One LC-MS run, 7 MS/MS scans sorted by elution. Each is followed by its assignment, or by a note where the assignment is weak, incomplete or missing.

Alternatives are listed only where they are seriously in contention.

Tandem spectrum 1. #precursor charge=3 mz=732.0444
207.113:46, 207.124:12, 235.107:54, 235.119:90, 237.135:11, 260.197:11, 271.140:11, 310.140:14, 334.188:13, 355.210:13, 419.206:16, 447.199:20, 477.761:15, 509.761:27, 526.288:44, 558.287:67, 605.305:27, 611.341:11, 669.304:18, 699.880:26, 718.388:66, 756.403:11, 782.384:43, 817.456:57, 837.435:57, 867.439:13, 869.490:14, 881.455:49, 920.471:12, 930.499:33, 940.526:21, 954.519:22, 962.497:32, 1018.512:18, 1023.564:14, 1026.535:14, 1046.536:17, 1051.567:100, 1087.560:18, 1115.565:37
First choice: AAQPPDHPVLLAM[Oxidation]PETSYLK
Chance of being right: 90%
Elemental formula: C99H156N24O30S; Precursor error: -1.2 ppm; Share of listed intensity explained: 15%; Bonds covered: 5 of 19; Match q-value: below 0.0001; Organism: Chlorobaculum tepidum
Fragment matches: y2 at 260.197, b3 at 271.140, y5 at 611.341, y7 at 837.435, y8-CH4SO at 920.471, y17-CH4SO++ at 930.499, y17++ at 962.497, b10 at 1026.535

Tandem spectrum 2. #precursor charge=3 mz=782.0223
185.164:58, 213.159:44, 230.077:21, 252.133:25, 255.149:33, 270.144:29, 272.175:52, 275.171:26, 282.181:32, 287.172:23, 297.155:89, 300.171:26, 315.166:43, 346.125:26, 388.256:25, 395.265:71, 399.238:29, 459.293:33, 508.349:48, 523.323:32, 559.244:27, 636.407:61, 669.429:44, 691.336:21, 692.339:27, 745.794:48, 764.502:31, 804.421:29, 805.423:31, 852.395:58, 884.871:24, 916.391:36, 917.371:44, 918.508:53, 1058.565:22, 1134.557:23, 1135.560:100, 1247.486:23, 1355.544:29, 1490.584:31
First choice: VLWLGDGIAGDDTDGHVDDM[Oxidation]AR
Chance of being right: 60%
Fragment matches: a2 at 185.164, b2 at 213.159, int. GDG at 230.077, b3 at 399.238, y5-CH4SO at 559.244, y14++ at 745.794, b17-H2O++ at 852.395, y8 at 916.391, y11 at 1247.486, y13-CH4SO at 1355.544, y14 at 1490.584

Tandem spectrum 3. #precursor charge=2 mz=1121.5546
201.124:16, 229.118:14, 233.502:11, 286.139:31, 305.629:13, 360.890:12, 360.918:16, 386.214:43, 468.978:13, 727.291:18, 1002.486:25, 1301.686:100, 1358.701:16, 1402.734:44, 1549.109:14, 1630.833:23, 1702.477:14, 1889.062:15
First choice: DIGYYDITPEISLNYVPNR
Chance of being right: 90%
Elemental formula: C102H152N24O33; Precursor error: -0.3 ppm; Share of listed intensity explained: 66%; Bonds covered: 7 of 18; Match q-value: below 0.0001; Organism: Chlorobaculum tepidum
Fragment matches: a2 at 201.124, b2 at 229.118, b3 at 286.139, y3 at 386.214, b6 at 727.291, y11 at 1301.686, y12 at 1402.734, y14 at 1630.833

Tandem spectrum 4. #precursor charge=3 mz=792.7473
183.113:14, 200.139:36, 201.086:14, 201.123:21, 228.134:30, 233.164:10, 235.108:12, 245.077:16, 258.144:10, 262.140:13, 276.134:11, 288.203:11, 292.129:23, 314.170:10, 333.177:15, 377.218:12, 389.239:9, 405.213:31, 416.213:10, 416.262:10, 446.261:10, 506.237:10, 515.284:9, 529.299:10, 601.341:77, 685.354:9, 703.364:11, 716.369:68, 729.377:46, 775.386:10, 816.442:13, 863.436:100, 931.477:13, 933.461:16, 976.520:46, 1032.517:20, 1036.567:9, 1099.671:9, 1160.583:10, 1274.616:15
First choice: AKESLVVDFINQTDLEQLADK
Chance of being right: 99%
Elemental formula: C104H170N26O37; Precursor error: -0.8 ppm; Share of listed intensity explained: 25%; Bonds covered: 12 of 20; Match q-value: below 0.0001; Organism: Chlorobaculum tepidum
Fragment matches: b2-NH3 at 183.113, b2 at 200.139, y2 at 262.140, int. VVD at 314.170, y3 at 333.177, b4 at 416.213, y4 at 446.261, b5 at 529.299, y6-H2O at 685.354, y6 at 703.364, y7 at 816.442, y8 at 931.477, y9 at 1032.517, y10 at 1160.583, y11 at 1274.616
Probable co-eluting peptide: GAVFQNNITVDELLFDGQQIR/3 at m/z 793.08, with b3 at 228.134, y2 at 288.203, y3 at 416.262, y5 at 601.341, y6 at 716.369, y7 at 863.436, y8 at 976.520

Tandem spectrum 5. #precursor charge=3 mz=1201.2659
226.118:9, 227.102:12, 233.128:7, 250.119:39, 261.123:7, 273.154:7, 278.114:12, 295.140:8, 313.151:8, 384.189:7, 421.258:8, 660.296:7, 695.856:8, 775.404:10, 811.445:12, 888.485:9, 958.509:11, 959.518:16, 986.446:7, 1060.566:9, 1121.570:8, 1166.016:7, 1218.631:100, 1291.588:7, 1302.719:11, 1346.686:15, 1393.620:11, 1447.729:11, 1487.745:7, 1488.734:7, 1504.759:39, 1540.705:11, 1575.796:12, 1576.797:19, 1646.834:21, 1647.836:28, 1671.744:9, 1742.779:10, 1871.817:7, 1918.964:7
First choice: NYPETYKGVLATAYLDGVAAGTQPYFYNLFVR
Chance of being right: 90%
Elemental formula: C170H245N39O48; Precursor error: -4.7 ppm; Share of listed intensity explained: 70%; Bonds covered: 11 of 31; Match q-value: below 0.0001; Organism: Chlorobaculum tepidum
Fragment matches: int. QP at 226.118, int. PE at 227.102, int. YP-CO at 233.128, a2 at 250.119, int. YP at 261.123, b2 at 278.114, int. GTQP at 384.189, y3 at 421.258, b13-H2O++ at 695.856, y6 at 811.445, y7 at 958.509, y8 at 1121.570, y9 at 1218.631, y10 at 1346.686, y11 at 1447.729, y12-NH3 at 1487.745, y12 at 1504.759, y13 at 1575.796, y13 13C at 1576.797, y14 at 1646.834, y14 13C at 1647.836

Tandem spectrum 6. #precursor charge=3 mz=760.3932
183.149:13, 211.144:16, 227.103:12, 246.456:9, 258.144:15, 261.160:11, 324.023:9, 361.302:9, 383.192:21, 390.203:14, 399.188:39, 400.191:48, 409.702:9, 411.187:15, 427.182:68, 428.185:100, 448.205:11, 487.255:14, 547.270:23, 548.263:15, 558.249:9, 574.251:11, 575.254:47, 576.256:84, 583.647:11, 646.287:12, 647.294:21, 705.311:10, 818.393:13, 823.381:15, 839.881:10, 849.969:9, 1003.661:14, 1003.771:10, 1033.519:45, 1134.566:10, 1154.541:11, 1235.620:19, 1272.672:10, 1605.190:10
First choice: EEGIEFLLLTTPLEFVGDEK
Chance of being right: 90%
Elemental formula: C105H163N21O35; Precursor error: -1.9 ppm; Share of listed intensity explained: 25%; Bonds covered: 9 of 19; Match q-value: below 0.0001; Organism: Chlorobaculum tepidum
Fragment matches: y2-H2O at 258.144, int. IEF at 390.203, b4-H2O at 411.187, y4 at 448.205, int. PLEF at 487.255, y5 at 547.270, b5 at 558.249, b6 at 705.311, b7 at 818.393, y7 at 823.381, y9 at 1033.519, y10 at 1134.566, y11 at 1235.620

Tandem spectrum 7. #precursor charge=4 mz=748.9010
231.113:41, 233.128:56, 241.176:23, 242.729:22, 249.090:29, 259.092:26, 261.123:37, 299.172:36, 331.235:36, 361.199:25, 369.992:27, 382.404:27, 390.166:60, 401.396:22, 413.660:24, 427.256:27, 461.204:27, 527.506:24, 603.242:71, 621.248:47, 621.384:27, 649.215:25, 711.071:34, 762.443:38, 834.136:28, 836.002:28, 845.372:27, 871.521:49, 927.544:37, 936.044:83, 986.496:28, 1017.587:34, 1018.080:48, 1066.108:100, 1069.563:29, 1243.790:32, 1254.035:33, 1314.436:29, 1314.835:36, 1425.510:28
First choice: QFEESIQPYEAELNAIIKKLESTLAK
Chance of being right: 90%
Elemental formula: C135H218N32O44; Precursor error: -1.9 ppm; Share of listed intensity explained: 62%; Bonds covered: 9 of 25; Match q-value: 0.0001; Organism: Chlorobaculum tepidum
Fragment matches: int. PY-CO at 233.128, int. EE at 259.092, int. PY at 261.123, int. LNA at 299.172, y3 at 331.235, int. PYE at 390.166, int. PYEA at 461.204, b5-H2O at 603.242, b5 at 621.248, y19+++ at 711.071, y15++ at 836.002, b7-NH3 at 845.372, y16++ at 871.521, y17-NH3++ at 927.544, y17++ at 936.044, y18++ at 1017.587, y18++ 13C at 1018.080, y19++ at 1066.108, y11 at 1243.790, y12 at 1314.835

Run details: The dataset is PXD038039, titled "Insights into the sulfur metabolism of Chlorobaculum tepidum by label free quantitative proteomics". Derived from Chlorobaculum tepidum TLS. Sample conditions: material: whole cell lysate; time: 40 hours post incubation. Peptides were produced with trypsin as the protease. The fragmentation method was HCD.